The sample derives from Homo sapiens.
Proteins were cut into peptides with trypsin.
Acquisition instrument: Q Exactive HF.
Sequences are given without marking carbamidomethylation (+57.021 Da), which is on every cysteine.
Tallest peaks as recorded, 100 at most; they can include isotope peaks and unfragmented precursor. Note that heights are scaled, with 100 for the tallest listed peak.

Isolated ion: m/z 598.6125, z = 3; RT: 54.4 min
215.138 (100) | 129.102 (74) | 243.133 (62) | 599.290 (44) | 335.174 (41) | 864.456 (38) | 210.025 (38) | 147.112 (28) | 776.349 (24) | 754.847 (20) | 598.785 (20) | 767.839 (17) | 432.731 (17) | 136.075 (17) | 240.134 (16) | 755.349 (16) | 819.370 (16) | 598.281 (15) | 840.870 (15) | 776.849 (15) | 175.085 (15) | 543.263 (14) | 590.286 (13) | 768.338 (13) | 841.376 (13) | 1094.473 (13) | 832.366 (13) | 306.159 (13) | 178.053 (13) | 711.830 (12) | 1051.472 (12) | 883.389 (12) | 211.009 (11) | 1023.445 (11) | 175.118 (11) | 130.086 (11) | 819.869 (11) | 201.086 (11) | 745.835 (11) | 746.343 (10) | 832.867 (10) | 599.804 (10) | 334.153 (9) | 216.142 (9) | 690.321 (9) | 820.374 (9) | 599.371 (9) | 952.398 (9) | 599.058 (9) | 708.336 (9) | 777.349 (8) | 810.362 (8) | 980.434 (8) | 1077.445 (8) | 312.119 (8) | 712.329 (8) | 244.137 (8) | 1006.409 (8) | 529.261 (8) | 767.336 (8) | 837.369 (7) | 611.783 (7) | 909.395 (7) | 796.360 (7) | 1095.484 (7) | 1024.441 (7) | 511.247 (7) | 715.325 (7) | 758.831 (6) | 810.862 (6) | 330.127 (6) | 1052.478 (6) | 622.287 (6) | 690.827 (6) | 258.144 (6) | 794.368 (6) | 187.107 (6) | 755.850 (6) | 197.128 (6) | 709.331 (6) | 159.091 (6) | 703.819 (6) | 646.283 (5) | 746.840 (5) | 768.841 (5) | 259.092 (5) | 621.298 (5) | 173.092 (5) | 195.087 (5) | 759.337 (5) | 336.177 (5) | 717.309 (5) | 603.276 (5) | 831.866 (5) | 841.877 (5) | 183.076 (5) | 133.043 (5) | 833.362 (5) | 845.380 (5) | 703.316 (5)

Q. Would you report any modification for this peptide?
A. Yes. To report: citrullination on R13.

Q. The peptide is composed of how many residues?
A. 16 residues long.

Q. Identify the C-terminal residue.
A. Lysine [K].

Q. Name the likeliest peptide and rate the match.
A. LEEAEKAADESER(cit)GMK
Chance of being right: 90%

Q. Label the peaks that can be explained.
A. 147.112 (y1); 335.174 (y3); 621.298 (y5); 708.336 (y6); 837.369 (y7); 952.398 (y8); 1023.445 (y9); 1094.473 (y10); 611.783 (y11²⁺); 711.830 (y13²⁺); 776.349 (y14²⁺); 840.870 (y15²⁺); 243.133 (b2); 758.831 (b14²⁺); 129.102 (y1-H2O); 130.086 (y1-NH3); 690.321 (y6-H2O); 819.370 (y7-H2O); 1006.409 (y9-NH3); 1077.445 (y10-NH3); 603.276 (y11-NH3²⁺); 703.316 (y13-NH3²⁺); 767.336 (y14-H2O²⁺); 767.839 (y14-NH3²⁺); 831.866 (y15-H2O²⁺); 832.366 (y15-NH3²⁺); 215.138 (a2); 173.092 (int(EA-CO)); 183.076 (int(EA-H2O)); 201.086 (int(EA)); 240.134 (int(EK-H2O)); 258.144 (int(EK)); 259.092 (int(EE)); 312.119 (int(EEA-H2O)); 330.127 (int(EEA)); 216.142 (a2 13C); 244.137 (b2 13C); 336.177 (y3 13C); 703.819 (y13-NH3²⁺ 13C); 712.329 (y13²⁺ 13C); 759.337 (b14²⁺ 13C); 768.338 (y14-NH3²⁺ 13C); 768.841 (y14-NH3²⁺ 13C2); 776.849 (y14²⁺ 13C); 777.349 (y14²⁺ 13C2); 820.374 (y7-H2O 13C); 832.867 (y15-NH3²⁺ 13C); 833.362 (y15-NH3²⁺ 13C2); 841.376 (y15²⁺ 13C); 841.877 (y15²⁺ 13C2); 1024.441 (y9 13C); 1095.484 (y10 13C)

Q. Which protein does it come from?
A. Tropomyosin beta chain (TPM2, P07951), residues 113 to 128; it is shared, with other genes numbering 3.

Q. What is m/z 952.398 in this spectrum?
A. m/z 952.398 = y8; the last 8 residues (DESERGMK), charge 1+.